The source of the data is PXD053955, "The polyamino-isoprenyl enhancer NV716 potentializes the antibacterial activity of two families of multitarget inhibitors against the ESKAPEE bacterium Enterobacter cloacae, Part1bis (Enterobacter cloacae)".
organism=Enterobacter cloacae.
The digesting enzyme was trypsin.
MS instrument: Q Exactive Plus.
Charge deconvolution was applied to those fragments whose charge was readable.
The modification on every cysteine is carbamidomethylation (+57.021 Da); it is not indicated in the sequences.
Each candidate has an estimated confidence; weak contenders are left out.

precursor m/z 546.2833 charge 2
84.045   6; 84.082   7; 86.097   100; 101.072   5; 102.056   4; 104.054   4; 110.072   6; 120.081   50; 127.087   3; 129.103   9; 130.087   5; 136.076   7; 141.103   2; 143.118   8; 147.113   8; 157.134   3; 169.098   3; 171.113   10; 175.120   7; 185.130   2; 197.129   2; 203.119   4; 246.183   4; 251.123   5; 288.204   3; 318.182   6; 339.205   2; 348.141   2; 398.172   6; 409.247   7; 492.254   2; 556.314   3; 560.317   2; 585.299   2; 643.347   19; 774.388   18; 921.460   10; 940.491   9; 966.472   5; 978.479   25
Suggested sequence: LGFMSFYVK - almost certain
Mods: none | Calculated mass: 1090.5521 Da | Precursor mass error: -0.1 ppm
Peak assignments: imm. K-NH3 at 84.082, imm. L/I at 86.097, imm. M at 104.054, imm. F at 120.081, y1-H2O at 129.103, y1-NH3 at 130.087, imm. Y at 136.076, a2 at 143.118, y1 at 147.113, b2 at 171.113, y2 at 246.183, b3 at 318.182, internal-SFY at 398.172, y3 at 409.247, y4 at 556.314, y5 at 643.347, y6 at 774.388, y7 at 921.460, y8 at 978.479